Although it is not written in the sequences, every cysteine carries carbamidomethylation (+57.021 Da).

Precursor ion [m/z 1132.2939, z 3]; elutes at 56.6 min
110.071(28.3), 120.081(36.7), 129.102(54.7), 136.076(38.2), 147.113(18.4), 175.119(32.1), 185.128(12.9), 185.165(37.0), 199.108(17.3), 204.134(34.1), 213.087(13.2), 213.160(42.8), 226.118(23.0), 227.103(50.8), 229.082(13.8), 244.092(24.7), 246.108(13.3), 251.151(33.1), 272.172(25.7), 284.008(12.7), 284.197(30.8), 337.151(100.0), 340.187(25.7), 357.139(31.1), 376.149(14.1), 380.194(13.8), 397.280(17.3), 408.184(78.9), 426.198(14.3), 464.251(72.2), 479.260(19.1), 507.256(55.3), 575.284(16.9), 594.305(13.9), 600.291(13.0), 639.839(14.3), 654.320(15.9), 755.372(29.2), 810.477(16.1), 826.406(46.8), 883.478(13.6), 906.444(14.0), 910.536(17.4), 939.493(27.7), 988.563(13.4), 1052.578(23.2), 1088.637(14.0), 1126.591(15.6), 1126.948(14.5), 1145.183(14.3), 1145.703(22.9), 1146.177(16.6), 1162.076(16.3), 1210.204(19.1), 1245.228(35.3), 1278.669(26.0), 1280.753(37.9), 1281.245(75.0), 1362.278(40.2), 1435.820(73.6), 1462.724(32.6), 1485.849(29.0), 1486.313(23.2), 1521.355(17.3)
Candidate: EPQAVFYAAEISIGLFFLHKRGIIYRDLK
Match probability: 90%
Runners-up: n/a
Error: -0.1 ppm; Intensity explained: 46%; Order not fixed by the main ion series: E1-P2, Q3-A4, A9-E10, S12-L28
Peak assignments: y1 +K at 147.113; y18 2+ at 1088.637; y19 2+ +I at 1145.183; y21 2+ +AE at 1245.228; y22 2+ +A at 1280.753; y23 2+ +Y at 1362.278; y24 2+ +F at 1435.820; b2 +EP at 227.103; b4 +QA at 426.198; b8 at 906.444; y1-H2O at 129.102; b3-H2O at 337.151; b4-H2O at 408.184; b5-H2O at 507.256; b6-H2O at 654.320; a2 at 199.108; IGL internal at 284.197; imm. H at 110.071; imm. F at 120.081; imm. Y at 136.076; y22 2+ M+1 at 1281.245

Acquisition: Biological source: Homo sapiens. Proteolytic enzyme: trypsin. Acquired with HCD fragmentation.